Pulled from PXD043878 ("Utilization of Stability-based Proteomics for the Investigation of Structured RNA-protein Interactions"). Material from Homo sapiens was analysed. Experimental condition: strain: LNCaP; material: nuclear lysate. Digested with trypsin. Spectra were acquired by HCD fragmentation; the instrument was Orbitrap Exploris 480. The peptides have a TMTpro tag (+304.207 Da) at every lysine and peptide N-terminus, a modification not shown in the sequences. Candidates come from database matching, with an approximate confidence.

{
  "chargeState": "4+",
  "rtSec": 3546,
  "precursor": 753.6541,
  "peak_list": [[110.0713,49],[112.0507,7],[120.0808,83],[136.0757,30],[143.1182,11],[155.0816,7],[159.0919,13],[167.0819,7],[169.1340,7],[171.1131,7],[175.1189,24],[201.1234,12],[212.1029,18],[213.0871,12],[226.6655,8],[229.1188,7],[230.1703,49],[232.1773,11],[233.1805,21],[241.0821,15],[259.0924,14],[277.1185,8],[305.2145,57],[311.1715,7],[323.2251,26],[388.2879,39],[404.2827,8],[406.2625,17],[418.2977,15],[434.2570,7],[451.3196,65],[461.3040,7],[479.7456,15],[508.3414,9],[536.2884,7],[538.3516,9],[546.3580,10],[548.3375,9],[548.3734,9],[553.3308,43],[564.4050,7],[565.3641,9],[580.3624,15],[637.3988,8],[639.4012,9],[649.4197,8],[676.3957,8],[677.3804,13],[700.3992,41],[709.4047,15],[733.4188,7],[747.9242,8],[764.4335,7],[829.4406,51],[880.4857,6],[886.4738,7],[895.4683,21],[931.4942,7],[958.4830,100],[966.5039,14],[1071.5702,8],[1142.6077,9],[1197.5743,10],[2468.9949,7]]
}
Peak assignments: y1 451.3196, y2 580.3624, y3 709.4047, y5 895.4683, y6 966.5039, b1 406.2625, b2 553.3308, b3 700.3992, b4 829.4406, b5 958.4830, b6 1071.5702, b7 1142.6077, int(AV-CO) 143.1182, int(AV) 171.1131, int(VE-CO) 201.1234, int(VE) 229.1188, int(EE-H2O) 241.0821, int(EE) 259.0924, int(FE) 277.1185, int(DK) 548.3375, int(DKQ) 676.3957, int(EDK) 677.3804, Imm-F 120.0808, intact tag 305.2145
Proposed peptide: TFFEELAVEDKQAGEEEK
Conf.: very strong
Calculated monoisotopic mass: 3010.5957 Da; Error: -2.8 ppm; Bond coverage: 12 of 17; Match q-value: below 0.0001; Protein match: ATP-binding cassette sub-family F member 1 (ABCF1, Q8NE71); Protein positions: 40-57; Taxon: Homo sapiens; Measured neutral mass: 3010.587 Da